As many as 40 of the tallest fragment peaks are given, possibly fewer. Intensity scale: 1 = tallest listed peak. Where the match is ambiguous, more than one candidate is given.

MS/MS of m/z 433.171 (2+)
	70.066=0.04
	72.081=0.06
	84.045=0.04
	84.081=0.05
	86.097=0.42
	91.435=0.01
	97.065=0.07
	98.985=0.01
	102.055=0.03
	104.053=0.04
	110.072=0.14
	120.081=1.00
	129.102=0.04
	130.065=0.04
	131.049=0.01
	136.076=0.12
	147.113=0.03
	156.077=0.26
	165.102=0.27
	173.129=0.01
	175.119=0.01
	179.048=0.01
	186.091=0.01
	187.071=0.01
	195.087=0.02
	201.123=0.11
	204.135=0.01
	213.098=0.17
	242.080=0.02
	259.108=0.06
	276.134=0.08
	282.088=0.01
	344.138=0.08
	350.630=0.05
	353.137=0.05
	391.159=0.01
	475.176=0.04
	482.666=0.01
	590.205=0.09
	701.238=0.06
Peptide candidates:
* FQDMMGH [99%]
Calculated mass: 864.3258 Da
Intensity explained: 59%
Backbone bonds with an ion: 5 of 6
Protein: X-ray repair cross-complementing protein 6 (XRCC6, P12956)
Protein positions: 131-137
Taxon: Homo sapiens
Order taken from the database: F1-Q2
Ion assignments:
mz,ion
84.045,immonium Q-NH3
104.053,immonium M
110.072,immonium H
120.081,immonium F
156.077,y_1
195.087,y_2-H2O
213.098,y_2
259.108,b_2-NH3
276.134,b_2
344.138,y_3
350.630,y_6-H2O 2+
391.159,b_3
475.176,y_4
590.205,y_5
701.238,y_6-NH3

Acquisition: The biological material was derived from Homo sapiens. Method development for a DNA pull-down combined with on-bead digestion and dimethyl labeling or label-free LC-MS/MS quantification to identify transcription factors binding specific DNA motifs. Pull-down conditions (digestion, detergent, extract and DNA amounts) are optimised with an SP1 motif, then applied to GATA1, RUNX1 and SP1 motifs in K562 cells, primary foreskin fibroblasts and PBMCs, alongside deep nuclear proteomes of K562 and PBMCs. Recorded for this sample: material: peripheral blood mononuclear cell nuclear extract; treatment: none (nuclear proteome); extract: nuclear extract, FASP digest; method: label-free, SAX fractionation; fraction: SAX pH 4. Precursor fragmentation: HCD.